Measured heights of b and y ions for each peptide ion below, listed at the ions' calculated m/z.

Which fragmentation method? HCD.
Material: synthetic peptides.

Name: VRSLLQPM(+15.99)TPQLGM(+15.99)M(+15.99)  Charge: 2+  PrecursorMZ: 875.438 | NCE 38
#1 166.05; 47 y1
#2 256.18; 6 b2
#3 313.09; 31 y2
#4 343.21; 6 b3
#5 370.11; 21 y3
#6 456.29; 11 b4
#7 483.19; 13 y4
#8 521.79; 2 b9++
#9 569.38; 28 b5
#10 697.44; 100 b6
#11 708.31; 18 y6
#12 794.49; 2 b7
#13 809.35; 3 y7
#14 941.52; 7 b8
#15 1042.57; 11 b9
#16 1267.68; 5 b11
#17 1380.77; 4 b12

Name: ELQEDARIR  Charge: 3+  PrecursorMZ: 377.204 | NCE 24
#1 175.12; 5 y1
#2 243.13; 1 b2
#3 258.17; 57 y4++
#4 288.20; 2 y2
#5 315.69; 23 y5++
#6 380.21; 75 y6++
#7 444.24; 100 y7++
#8 500.78; 7 y8++

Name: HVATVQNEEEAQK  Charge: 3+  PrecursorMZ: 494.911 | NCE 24
#1 147.11; 19 y1
#2 237.13; 20 b2
#3 254.65; 14 b5++
#4 275.17; 9 y2
#5 308.17; 9 b3
#6 318.68; 23 b6++
#7 346.21; 24 y3
#8 375.70; 13 b7++
#9 409.22; 97 b4
#10 424.19; 9 y7++
#11 440.22; 15 b8++
#12 475.25; 37 y4
#13 488.22; 13 y8++
#14 504.74; 2 b9++
#15 508.29; 100 b5
#16 569.26; 3 b10++
#17 604.29; 79 y5
#18 636.35; 49 b6
#19 733.34; 37 y6
#20 750.39; 15 b7
#21 847.38; 93 y7
#22 879.43; 4 b8
#23 975.44; 6 y8
#24 1008.47; 2 b9
#25 1137.52; 1 b10

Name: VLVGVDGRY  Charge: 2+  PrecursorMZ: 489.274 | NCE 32
#1 182.08; 24 y1
#2 213.16; 54 b2
#3 338.18; 3 y2
#4 383.20; 2 y7++
#5 395.20; 33 y3
#6 510.23; 19 y4
#7 609.30; 12 y5
#8 666.32; 95 y6
#9 765.39; 100 y7
#10 878.47; 11 y8

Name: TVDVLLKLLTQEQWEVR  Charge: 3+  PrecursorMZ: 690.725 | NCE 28
#1 175.12; 8 y1
#2 201.12; 33 b2
#3 274.19; 7 y2
#4 316.15; 20 b3
#5 403.23; 6 y3
#6 415.22; 8 b4
#7 487.74; 3 y7++
#8 528.30; 4 b5
#9 538.26; 4 y8++
#10 589.31; 13 y4
#11 641.39; 3 b6
#12 715.39; 13 y11++
#13 717.37; 11 y5
#14 771.94; 22 y12++
#15 828.48; 25 y13++
#16 846.41; 14 y6
#17 878.01; 16 y14++
#18 882.57; 5 b8
#19 935.53; 100 y15++
#20 974.47; 8 y7
#21 995.65; 4 b9
#22 1075.52; 12 y8
#23 1188.60; 7 y9
#24 1301.68; 8 y10

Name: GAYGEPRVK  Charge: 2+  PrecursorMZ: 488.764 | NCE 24
#1 129.07; 6 b2
#2 147.11; 3 y1
#3 292.13; 11 b3
#4 343.20; 5 y6++
#5 349.15; 6 b4
#6 424.73; 100 y7++
#7 460.25; 9 y8++
#8 478.19; 10 b5
#9 499.34; 53 y4
#10 628.38; 8 y5
#11 685.40; 54 y6
#12 830.42; 5 b8
#13 848.46; 18 y7

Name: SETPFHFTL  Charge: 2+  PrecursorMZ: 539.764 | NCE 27
#1 132.10; 14 y1
#2 217.08; 100 b2
#3 233.15; 11 y2
#4 318.13; 25 b3
#5 380.22; 1 y3
#6 381.20; 19 y6++
#7 415.18; 1 b4
#8 423.69; 1 b7++
#9 431.73; 17 y7++
#10 474.22; 2 b8++
#11 517.28; 16 y4
#12 664.35; 9 y5
#13 699.31; 2 b6
#14 761.40; 78 y6
#15 846.38; 4 b7
#16 862.45; 60 y7
#17 947.43; 7 b8

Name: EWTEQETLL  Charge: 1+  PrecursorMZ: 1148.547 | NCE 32
#1 245.19; 15 y2
#2 316.13; 100 b2
#3 417.18; 79 b3
#4 546.22; 51 b4
#5 674.28; 71 b5
#6 803.32; 41 b6
#7 904.37; 34 b7

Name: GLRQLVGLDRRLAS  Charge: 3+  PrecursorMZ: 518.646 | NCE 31
#1 171.11; 25 b2
#2 301.69; 100 y5++
#3 444.26; 25 y8++
#4 446.27; 25 y4
#5 493.79; 25 y9++
#6 550.33; 25 y10++
#7 554.83; 25 b10++
#8 568.36; 25 b5
#9 614.36; 62 y11++
#10 952.56; 25 b9

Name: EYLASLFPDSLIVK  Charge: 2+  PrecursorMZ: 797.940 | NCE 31
#1 147.11; 15 y1
#2 246.18; 7 y2
#3 293.11; 70 b2
#4 359.27; 10 y3
#5 406.20; 30 b3
#6 477.23; 10 b4
#7 559.38; 13 y5
#8 771.46; 100 y7
#9 918.53; 86 y8
#10 1031.61; 37 y9
#11 1118.65; 57 y10
#12 1189.68; 49 y11
#13 1302.77; 11 y12